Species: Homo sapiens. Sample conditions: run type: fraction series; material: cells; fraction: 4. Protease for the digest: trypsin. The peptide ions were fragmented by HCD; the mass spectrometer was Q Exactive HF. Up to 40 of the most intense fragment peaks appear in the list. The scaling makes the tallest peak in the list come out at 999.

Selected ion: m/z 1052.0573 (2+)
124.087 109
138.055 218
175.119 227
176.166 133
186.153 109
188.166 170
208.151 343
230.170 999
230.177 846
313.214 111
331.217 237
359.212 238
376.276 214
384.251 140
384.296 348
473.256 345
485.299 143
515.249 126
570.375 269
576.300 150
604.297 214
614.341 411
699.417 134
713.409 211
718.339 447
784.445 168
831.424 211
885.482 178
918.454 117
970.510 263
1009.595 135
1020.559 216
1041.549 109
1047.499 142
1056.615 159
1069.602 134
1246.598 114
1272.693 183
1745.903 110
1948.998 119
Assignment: (tmt)-ENMNLSEAQVQALALSR (prob. 99%)
Modifications: a TMT 6/10/11-plex tag on the N-terminus; Theoretical neutral mass: 2102.0993 Da; Explained intensity: 41%; Bonds covered: 9 of 16; Protein match: Transcriptional regulator ATRX (ATRX, P46100); Measured neutral mass: 2102.100 Da; Order not fixed by the main ion series: A8-Q9, V10-S16
Peaks accounted for: y1+ 175.119; whole tag 230.170; a1+ 331.217; b1+ 359.212; b2+ 473.256; a3+ 576.300; b3+ 604.297; b4+ 718.339; b5+ 831.424; b6+ 918.454; b7+ 1047.499; y10+ 1056.615; b9+ 1246.598; y12+ 1272.693